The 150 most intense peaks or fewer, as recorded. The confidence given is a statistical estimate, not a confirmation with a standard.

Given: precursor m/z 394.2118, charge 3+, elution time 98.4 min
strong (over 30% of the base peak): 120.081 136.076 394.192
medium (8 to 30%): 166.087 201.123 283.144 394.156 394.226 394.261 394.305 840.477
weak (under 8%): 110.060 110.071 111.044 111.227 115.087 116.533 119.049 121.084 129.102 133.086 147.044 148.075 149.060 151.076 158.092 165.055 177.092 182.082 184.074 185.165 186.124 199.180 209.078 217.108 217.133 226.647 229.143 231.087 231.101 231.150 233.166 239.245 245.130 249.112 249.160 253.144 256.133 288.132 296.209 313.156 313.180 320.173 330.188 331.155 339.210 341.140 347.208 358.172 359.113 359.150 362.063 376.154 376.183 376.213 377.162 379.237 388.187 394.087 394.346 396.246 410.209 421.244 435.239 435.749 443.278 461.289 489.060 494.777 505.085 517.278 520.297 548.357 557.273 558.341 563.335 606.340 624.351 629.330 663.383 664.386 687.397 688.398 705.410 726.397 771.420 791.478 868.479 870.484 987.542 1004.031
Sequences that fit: {"FYGKKFPFF": "99%"}
Modified residues: none; Calculated monoisotopic mass: 1179.6117 Da; Explained intensity: 48%
Peaks accounted for: Imm-F (120.081), Imm-F isotope (121.084), Imm-Y (136.076), y1-18 (148.075), y1 (166.087), internal-GK (186.124), internal-FP-28 (217.133), internal-FP (245.130), a2 (283.144), y2 (313.156), y3 (410.209), y7^2 (435.749), internal-GKKF (461.289), y8^2 (517.278), internal-KFPF (520.297), y4 (557.273), b5-18 (606.340), b5 (624.351), b6 (771.420), a7 (840.477), b7 (868.479), y7 (870.484)

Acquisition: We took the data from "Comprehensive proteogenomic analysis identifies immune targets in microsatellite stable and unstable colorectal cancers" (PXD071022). Species sampled: Homo sapiens. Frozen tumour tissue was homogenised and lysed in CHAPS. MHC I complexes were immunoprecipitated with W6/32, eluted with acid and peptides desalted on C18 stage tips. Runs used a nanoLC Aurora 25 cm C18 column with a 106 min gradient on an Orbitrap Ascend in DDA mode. Recorded for this sample: material: primary tumor tissue (large intestine); clinical group: colorectal adenocarcinoma; extract: HLA class I peptides (W6/32 immunoprecipitation). Protease treatment was omitted before the peptides were measured. Run on Orbitrap Ascend.